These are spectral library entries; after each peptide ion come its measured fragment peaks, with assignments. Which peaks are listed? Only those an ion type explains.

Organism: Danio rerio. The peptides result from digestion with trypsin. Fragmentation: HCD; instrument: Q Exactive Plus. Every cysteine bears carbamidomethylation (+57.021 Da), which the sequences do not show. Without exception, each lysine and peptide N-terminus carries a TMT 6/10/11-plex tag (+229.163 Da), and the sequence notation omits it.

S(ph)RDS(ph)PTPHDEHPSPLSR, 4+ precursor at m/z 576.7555
656.369=9999 (y6+)|110.071=6659 (H immonium)|320.173=5873 (y6-NH3++)|472.285=3686 (y4+)|369.160=3379 (b4-H3PO4++)|175.118=2595 (y1+)
328.688=2315 (y6++)|552.509=2307 (p-H3PO4++++ 13C)|636.307=2295 (y11++)|285.662=2218 (b3-H3PO4++)|559.317=1816 (y5+)|552.260=1756 (p-H3PO4++++)
642.778=1614 (b9-H3PO4++)|707.299=1299 (b10-H3PO4++)|267.107=1273 (int. EH)|726.842=1256 (y13-NH3++)|249.097=1196 (int. EH-H2O)|157.096=1113 (int. PS-CO)
235.117=1027 (int. PH)|185.091=915 (int. PS)|735.357=906 (y13++)|452.732=862 (y8-H2O++)|587.781=800 (y10++)|461.737=765 (y8++)
639.340=752 (y6-NH3+)|397.217=724 (y7++)|793.426=721 (y7+)|1037.492=688 (y9+)|638.359=659 (y6-H2O+)|570.317=631 (b3-H3PO4+)
350.144=612 (int. PHD)|585.267=605 (b8-H3PO4++)
Chance of being right: 98%